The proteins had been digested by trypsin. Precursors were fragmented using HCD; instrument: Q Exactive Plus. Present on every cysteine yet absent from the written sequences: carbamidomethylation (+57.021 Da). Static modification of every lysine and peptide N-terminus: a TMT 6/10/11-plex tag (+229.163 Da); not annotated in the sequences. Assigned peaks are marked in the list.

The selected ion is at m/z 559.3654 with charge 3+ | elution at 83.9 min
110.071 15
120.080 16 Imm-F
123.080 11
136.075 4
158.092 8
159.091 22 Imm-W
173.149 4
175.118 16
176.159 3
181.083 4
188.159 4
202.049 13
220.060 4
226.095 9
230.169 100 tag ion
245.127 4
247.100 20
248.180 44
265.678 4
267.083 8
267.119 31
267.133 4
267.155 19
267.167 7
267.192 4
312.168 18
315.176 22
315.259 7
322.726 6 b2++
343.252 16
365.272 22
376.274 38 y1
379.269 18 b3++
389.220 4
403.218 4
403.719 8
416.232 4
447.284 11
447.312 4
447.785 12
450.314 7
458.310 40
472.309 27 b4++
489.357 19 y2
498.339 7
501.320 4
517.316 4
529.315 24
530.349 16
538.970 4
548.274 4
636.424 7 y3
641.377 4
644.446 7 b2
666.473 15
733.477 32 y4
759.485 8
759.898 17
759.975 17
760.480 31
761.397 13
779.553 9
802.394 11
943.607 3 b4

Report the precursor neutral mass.
Taking the proton mass 1.00728 off the m/z and then multiplying by 3 gives 1675.074 Da.

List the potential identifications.
* GKLWPFIK	confident

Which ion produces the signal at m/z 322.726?
Ion b2++ is the peak at m/z 322.726: the first 2 residues (GK), charge 2+.